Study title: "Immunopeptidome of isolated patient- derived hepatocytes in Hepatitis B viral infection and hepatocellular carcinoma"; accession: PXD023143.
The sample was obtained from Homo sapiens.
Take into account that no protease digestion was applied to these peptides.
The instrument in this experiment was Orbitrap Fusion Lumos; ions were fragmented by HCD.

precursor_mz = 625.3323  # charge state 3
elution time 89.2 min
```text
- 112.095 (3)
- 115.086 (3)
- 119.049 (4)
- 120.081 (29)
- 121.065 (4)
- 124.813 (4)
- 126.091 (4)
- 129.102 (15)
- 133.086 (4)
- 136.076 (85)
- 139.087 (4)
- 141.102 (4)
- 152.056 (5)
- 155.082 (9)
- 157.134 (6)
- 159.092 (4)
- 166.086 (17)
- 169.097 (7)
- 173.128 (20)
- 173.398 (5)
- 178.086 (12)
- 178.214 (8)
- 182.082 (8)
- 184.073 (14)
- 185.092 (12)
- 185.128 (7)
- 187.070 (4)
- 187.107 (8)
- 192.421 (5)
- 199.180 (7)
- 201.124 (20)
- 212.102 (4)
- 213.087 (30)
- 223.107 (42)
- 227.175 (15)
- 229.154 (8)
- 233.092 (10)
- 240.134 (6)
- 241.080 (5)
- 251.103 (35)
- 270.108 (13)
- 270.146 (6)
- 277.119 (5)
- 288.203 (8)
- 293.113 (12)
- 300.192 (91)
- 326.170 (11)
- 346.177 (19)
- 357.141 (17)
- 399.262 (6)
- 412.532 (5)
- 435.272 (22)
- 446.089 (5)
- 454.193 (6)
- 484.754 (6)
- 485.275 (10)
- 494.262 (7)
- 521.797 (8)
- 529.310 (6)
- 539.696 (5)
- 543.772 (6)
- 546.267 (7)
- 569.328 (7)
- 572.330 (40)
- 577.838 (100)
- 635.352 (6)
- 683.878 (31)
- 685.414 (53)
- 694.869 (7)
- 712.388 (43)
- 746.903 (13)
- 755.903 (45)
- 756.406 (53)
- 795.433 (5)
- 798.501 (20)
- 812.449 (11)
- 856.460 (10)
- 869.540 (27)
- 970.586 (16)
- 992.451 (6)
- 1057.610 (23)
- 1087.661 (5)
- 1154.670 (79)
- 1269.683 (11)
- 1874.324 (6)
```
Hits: {"YSLSGPDPSTAILHFRL": "high"}
Modifications: none; Formula: C86H132N22O25; Calculated mass: 1872.9734 Da; Share of listed intensity explained: 71%; Backbone bonds with an ion: 14 of 16; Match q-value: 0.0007; From protein: Microsomal glutathione S-transferase 1 (MGST1, P10620); Measured neutral mass: 1872.975 Da
Peak labels: [(120.081, "imm F"), (136.076, "imm Y"), (155.082, "internal GP"), (157.134, "internal AI-CO"), (173.128, "internal SL-CO"), (185.092, "internal PS"), (185.128, "internal AI"), (199.180, "internal IL-CO"), (201.124, "internal SL"), (213.087, "internal PD"), (223.107, "a2"), (227.175, "internal IL"), (233.092, "b2-H2O"), (251.103, "b2"), (270.108, "internal GPD"), (288.203, "y2"), (346.177, "b3-H2O"), (357.141, "internal SGPD"), (399.262, "internal TAIL"), (435.272, "y3"), (529.310, "y9++"), (569.328, "y10-NH3++"), (572.330, "y4"), (577.838, "y10++"), (635.352, "y11++"), (683.878, "y12++"), (685.414, "y5"), (712.388, "y13++"), (746.903, "y14-H2O++"), (755.903, "y14++"), (756.406, "y14++ isotope"), (798.501, "y6"), (812.449, "y15++"), (869.540, "y7"), (970.586, "y8"), (1057.610, "y9"), (1154.670, "y10"), (1269.683, "y11")]